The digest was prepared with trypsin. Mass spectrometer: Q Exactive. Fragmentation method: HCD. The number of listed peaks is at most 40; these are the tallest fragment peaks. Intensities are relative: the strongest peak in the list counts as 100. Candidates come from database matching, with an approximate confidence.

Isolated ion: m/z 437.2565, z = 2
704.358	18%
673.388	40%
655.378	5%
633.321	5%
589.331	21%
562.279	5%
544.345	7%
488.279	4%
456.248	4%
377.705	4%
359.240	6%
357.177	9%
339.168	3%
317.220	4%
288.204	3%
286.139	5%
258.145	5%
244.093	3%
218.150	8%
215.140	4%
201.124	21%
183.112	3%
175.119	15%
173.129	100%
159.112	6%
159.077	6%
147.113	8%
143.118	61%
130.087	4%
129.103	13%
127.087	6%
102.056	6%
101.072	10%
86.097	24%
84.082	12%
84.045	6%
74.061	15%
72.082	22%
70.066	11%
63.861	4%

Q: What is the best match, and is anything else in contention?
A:
- TVENLVAK | almost certain, 99%

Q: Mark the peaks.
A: 147.11 is y(1), 218.15 is y(2), 317.22 is y(3), 544.35 is y(5), 673.39 is y(6), 201.12 is b(2), 129.10 is y(1)-H2O, 130.09 is y(1)-NH3, 655.38 is y(6)-H2O, 183.11 is b(2)-H2O, 74.06 is a(1), 173.13 is a(2), 244.09 is int. EN, 339.17 is int. ENL-H2O, 357.18 is int. ENL, 456.25 is int. VENL, 72.08 is imm V, 84.05 is imm E-H2O, 84.08 is imm K-NH3, 86.10 is imm L/I, 102.06 is imm E

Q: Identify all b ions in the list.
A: b2.

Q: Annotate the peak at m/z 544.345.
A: Peak m/z 544.345 -> y(5): the last 5 residues (NLVAK), charge 1+.

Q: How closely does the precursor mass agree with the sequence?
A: The error is +2.0 ppm, given a calculated m/z of 437.2556.